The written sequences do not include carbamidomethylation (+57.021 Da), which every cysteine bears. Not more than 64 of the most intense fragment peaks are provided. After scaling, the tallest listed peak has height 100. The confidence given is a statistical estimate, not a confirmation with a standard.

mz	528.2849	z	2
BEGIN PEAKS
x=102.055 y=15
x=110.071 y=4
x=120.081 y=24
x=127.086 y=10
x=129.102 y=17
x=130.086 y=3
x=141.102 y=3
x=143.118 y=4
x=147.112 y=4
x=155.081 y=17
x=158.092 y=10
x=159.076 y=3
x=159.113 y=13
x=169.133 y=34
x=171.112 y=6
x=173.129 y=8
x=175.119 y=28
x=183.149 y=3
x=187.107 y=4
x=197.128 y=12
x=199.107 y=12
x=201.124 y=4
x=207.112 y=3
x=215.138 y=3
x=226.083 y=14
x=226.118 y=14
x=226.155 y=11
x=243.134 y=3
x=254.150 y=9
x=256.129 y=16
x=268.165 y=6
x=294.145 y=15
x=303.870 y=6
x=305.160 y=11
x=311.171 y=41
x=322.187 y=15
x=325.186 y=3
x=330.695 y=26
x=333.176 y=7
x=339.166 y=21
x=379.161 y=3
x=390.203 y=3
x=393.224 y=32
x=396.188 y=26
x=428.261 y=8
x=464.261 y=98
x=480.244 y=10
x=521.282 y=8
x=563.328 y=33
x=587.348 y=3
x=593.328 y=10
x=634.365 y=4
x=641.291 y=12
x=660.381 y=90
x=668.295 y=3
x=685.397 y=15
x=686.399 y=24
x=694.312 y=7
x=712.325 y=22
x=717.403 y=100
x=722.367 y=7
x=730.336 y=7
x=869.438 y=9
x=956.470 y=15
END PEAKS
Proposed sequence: [Gln->pyro-Glu]-QNIGPVAAFR [confident]
Modified residues: cyclisation to pyroglutamate on the N-terminus | Calculated monoisotopic mass: 1054.5560 Da | Share of listed intensity explained: 67% | Organism: Homo sapiens
Peaks accounted for: y1 (175.119); y2 (322.187); y3 (393.224); y4 (464.261); y5 (563.328); y6 (660.381); y6++ (330.695); y7 (717.403); b2 (226.083); b3 (339.166); b4 (396.188); y1-NH3 (158.092); y2-NH3 (305.160); b4-NH3 (379.161); a3 (311.171); GP-CO internal (127.086); IG-CO internal (143.118); GP internal (155.081); PV-CO internal (169.133); IG internal (171.112); PV internal (197.128); GPV internal (254.150); IGP internal (268.165); GPVA internal (325.186); imm F (120.081)
Looks chimeric with: VSFELFADK/2 at m/z 528.27, with y1 (147.112); b2 (187.107); y3 (333.176); y4 (480.244); y5 (593.328); y6 (722.367); y7 (869.438); y8 (956.470)

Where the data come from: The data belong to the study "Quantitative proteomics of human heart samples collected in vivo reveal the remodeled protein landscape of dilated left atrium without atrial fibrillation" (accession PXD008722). Sample origin: Homo sapiens. Enzyme used for proteolysis: trypsin. Which instrument and fragmentation? Q Exactive and HCD.